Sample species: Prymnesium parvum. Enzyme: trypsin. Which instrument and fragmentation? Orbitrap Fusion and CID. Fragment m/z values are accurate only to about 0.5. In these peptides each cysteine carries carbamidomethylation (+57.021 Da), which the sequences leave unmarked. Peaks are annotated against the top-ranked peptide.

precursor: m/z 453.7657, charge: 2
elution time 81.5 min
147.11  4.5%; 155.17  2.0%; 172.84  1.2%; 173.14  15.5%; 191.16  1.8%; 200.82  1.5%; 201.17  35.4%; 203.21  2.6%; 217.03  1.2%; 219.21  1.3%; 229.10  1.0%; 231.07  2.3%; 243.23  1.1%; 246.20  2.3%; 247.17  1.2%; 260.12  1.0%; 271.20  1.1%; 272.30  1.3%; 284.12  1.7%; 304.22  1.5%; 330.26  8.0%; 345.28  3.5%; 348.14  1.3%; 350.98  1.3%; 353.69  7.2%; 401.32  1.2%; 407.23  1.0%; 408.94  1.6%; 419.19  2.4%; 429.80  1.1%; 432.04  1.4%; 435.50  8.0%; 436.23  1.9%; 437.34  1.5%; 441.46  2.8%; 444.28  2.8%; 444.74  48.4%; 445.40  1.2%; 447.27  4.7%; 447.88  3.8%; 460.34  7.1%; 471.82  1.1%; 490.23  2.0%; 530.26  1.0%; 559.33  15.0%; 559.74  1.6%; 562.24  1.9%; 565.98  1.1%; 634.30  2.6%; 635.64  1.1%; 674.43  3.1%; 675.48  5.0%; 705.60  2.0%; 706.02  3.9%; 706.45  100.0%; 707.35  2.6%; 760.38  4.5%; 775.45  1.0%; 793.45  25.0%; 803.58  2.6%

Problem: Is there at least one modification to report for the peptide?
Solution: Nope.

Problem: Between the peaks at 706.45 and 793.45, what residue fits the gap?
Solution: Measured gap 87.00 versus residue mass 87.03: a match to serine (S).

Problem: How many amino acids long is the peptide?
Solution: Residues: 8.

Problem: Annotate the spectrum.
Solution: 147.11 (y1 +K), 246.20 (y2 +V), 345.28 (y3 +V), 460.34 (y4 +D), 559.33 (y5 +V), 706.45 (y6 +F), 353.69 (y6++), 793.45 (y7 +S), 201.17 (b2 +LS), 447.27 (b4 +FV), 760.38 (b7 +DVV), 330.26 (b3-H2O), 173.14 (a2), 444.74 (p-H2O++), 707.35 (y6 isotope)

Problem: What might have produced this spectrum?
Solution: LSFVDVVK
Estimated probability: 0.99
Also possible: none in contention

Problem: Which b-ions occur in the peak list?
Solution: b2, b4 and b7.

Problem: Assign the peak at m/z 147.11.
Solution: The m/z 147.11 peak is y1, meaning the last residue (K), charge 1+.

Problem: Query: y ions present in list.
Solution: y1, y2, y3, y4, y5, y6 and y7.